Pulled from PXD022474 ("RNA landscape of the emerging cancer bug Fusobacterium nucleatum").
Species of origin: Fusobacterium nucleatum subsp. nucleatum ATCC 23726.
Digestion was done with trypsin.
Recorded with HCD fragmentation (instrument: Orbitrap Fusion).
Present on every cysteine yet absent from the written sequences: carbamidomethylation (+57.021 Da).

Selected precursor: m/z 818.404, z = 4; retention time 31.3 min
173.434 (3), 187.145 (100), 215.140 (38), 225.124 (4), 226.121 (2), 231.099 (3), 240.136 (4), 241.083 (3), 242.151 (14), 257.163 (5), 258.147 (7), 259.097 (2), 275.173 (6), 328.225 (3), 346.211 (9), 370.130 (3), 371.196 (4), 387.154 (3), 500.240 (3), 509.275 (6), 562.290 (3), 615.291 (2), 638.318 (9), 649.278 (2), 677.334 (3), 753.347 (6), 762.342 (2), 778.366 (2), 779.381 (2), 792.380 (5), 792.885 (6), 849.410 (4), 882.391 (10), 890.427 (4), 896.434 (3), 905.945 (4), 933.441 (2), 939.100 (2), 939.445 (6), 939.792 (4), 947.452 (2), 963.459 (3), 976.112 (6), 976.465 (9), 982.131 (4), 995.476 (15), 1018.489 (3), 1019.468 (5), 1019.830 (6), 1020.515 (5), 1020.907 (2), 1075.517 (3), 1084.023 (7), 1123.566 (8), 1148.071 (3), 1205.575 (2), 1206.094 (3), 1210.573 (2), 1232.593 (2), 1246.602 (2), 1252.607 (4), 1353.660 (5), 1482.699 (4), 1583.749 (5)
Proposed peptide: TIIQEEFDKGALDNLTETEKLEDEYAQK
Probability correct: 99%
Mods: none
Molecular formula: C142H224N34O54
Calculated mass: 3269.5827 Da
Matched intensity: 77%
Bond coverage: 20 of 27
From protein: Bacterial extracellular solute-binding protein, family 7 (HMPREF0397_0438, D5RB53)
Position in protein: 267-294
Taxon: Fusobacterium nucleatum
Measured neutral mass: 3269.587 Da
Order not shown by the fragments: T1-I2, E5-F7, G10-L12, N14-L15, Q27-K28
Explained peaks: 187.145 is a2+ | 215.140 is b2+ | 995.476 is y8+ | 242.151 is int(IQ) | 882.391 is y7+ | 976.465 is b8+ | 638.318 is y5+ | 346.211 is y3+ | 1123.566 is y9+ | 258.147 is y2-NH3+ | 1084.023 is y19++ | 753.347 is y6+ | 509.275 is y4+ | 275.173 is y2+ | 792.885 is y13++ 13C | 1353.660 is y11+ | 792.380 is y13++ | 1583.749 is y13+ | 257.163 is y2-H2O+ | 1252.607 is y10+ | 371.196 is int(IQE) | 1482.699 is y12+ | 905.945 is y15++ | 1075.517 is y19-NH3++ | 562.290 is y9++ | 963.459 is y16++ | 328.225 is b3+ | 231.099 is int(TE) | 677.334 is y11++ | 387.154 is int(QEE) | 1148.071 is y20++ | 500.240 is int(IQEE) | 939.100 is y24+++ | 1205.575 is y21++ | 779.381 is b14-NH3++